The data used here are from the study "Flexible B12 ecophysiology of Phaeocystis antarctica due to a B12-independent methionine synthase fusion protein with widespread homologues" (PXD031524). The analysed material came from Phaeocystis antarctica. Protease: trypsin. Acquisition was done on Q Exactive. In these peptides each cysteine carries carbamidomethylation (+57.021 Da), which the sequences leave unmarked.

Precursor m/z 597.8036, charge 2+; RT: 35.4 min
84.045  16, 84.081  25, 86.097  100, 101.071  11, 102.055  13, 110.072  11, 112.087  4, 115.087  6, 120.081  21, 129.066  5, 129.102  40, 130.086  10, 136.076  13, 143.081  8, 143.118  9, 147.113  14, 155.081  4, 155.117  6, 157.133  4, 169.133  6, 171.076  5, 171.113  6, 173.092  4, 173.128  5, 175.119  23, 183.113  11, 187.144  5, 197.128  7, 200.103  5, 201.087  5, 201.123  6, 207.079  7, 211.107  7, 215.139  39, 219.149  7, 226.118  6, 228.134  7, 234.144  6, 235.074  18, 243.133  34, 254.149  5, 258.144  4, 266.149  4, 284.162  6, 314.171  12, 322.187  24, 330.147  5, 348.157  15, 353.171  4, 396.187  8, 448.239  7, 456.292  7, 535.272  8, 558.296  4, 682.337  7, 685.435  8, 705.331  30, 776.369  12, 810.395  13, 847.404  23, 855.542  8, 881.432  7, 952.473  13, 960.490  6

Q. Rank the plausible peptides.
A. LEAAGAFSTAEK
Posterior probability: 99%

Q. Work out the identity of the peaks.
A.
- immonium E-H2O, 84.045
- immonium K-NH3, 84.081
- immonium L/I, 86.097
- immonium E, 102.055
- immonium F, 120.081
- y1-H2O, 129.102
- y1-NH3, 130.086
- y1, 147.113
- AAG internal, 200.103
- a2, 215.139
- b2, 243.133
- y2-H2O, 258.144
- b3, 314.171
- y4, 448.239
- y5, 535.272
- y6, 682.337
- y8, 810.395
- y9, 881.432
- y10, 952.473

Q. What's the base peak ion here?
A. For m/z 86.097, the assignment is immonium L/I: the immonium ion of leucine or isoleucine.